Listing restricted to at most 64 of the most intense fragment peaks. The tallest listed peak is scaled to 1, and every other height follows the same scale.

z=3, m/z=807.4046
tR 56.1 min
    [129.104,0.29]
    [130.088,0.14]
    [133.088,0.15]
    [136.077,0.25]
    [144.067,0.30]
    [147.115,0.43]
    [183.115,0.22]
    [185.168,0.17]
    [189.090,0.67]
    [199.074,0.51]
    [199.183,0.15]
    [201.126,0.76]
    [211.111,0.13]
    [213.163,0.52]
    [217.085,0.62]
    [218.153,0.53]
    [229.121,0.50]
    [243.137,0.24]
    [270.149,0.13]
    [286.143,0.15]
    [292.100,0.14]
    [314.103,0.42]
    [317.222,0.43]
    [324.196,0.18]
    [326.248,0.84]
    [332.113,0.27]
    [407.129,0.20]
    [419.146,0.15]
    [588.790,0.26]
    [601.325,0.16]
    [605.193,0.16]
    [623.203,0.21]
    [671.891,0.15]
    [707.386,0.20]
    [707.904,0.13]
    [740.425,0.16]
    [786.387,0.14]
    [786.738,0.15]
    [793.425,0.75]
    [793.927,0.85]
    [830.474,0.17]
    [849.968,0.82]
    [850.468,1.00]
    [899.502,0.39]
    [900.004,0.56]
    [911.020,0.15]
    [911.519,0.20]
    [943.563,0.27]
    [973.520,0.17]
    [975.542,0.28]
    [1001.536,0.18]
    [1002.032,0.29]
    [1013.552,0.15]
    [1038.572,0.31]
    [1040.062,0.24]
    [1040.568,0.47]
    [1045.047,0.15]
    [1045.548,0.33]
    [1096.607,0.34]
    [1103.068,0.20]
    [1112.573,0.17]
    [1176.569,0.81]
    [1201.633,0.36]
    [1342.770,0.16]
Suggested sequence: DTDSGM(ox)VLGDLVYHDQELVVAK
P(correct): 99%
Modifications: oxidation on M6
Calculated mass: 2419.1577 Da
Precursor mass error: +14.1 ppm
Share of listed intensity explained: 66%
Bonds covered: 11 of 21
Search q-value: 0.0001
Organism: Carnobacterium maltaromaticum
Stretches of unproven order: D1-T2, G5-M6, G9-V12, H14-V19
Fragment ions:
mz,ion
850.468,y15^2 isotope
793.927,y14^2 isotope
849.968,y15^2
201.126,y2-NH3
793.425,y14^2
189.090,a2
217.085,b2
900.004,y16^2 isotope
218.153,y2
213.163,internal VL
199.074,b2-H2O
229.121,internal DL
147.115,y1
317.222,y3
314.103,b3-H2O
899.502,y16^2
1201.633,y10
1045.548,y19^2 isotope
1038.572,y9
129.104,y1-H2O
1002.032,y18^2 isotope
332.113,b3
136.077,immonium Y
243.137,internal EL
623.203,b6
407.129,internal DSGM(ox)
1001.536,y18^2
185.168,internal VL-CO
601.325,y10^2
605.193,b6-H2O
286.143,internal LGD
1045.047,y19^2
419.146,b4
292.100,internal SGM(ox)
130.088,y1-NH3

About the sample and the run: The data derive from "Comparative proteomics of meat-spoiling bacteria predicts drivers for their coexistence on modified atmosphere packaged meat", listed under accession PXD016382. Conditions of this sample: material: bacterial cells; medium: meat simulation medium; time: exponential growth phase. Proteins were subjected to digestion with trypsin. Measured on Q Exactive HF-X (HCD).